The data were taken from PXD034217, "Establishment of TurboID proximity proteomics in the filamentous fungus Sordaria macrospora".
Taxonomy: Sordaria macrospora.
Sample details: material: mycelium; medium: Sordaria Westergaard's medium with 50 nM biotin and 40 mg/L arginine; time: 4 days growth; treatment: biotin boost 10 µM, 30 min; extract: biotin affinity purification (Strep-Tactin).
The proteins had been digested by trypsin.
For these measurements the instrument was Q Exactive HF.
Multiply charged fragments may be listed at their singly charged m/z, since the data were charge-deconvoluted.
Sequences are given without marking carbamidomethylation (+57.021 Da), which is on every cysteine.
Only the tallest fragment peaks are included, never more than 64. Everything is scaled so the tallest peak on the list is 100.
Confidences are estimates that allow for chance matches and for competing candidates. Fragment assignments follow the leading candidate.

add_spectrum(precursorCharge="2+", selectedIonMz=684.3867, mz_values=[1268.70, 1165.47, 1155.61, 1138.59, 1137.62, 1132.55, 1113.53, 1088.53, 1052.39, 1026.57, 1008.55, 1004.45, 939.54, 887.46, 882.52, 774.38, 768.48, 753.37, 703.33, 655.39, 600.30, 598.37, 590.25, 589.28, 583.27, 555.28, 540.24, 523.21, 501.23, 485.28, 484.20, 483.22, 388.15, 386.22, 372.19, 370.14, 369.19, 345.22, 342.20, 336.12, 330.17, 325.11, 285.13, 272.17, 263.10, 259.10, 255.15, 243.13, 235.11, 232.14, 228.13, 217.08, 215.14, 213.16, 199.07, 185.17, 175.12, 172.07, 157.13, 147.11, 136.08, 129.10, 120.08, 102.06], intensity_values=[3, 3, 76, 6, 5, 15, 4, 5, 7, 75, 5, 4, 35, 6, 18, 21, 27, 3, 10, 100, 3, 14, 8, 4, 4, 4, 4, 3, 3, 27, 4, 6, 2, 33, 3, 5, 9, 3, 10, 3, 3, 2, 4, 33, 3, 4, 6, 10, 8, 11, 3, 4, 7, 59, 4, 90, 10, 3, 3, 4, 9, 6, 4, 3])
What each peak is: {"y1+ +R": 175.12, "y2+ +P": 272.17, "y3+ +N": 386.22, "y4+ +V": 485.28, "y5+ +L": 598.37, "y6+ +G": 655.39, "y7+ +L": 768.48, "y8+ +N": 882.52, "y9+ +G": 939.54, "y10+ +S": 1026.57, "y11+ +E": 1155.61, "y12+ +L": 1268.70, "b2+ +VL": 213.16, "b3+ +E": 342.20, "b6+ +SGN": 600.30, "y2-NH3+": 255.15, "y3-NH3+": 369.19, "y10-H2O+": 1008.55, "y11-NH3+": 1138.59, "b6-NH3+": 583.27, "b8-NH3+": 753.37, "a2+": 185.17, "GN internal": 172.07, "ES-H2O internal": 199.07, "LE-CO internal": 215.14, "ES internal": 217.08, "NL internal": 228.13, "LE internal": 243.13, "SGN internal": 259.10, "LES internal": 330.17, "SGNL internal": 372.19, "ESGN internal": 388.15, "imm. E": 102.06}
Call: VLESGNLGLVNPR
Chance of being right: 0.99
PTMs: none; Theoretical neutral mass: 1366.7569 Da; Mass error: +1.4 ppm; Bond coverage: 12 of 12; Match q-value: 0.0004; From protein: Cupin type-2 domain-containing protein (SMACR_03348, A0A8S8ZK08); Residues: 77-89; Organism: Sordaria macrospora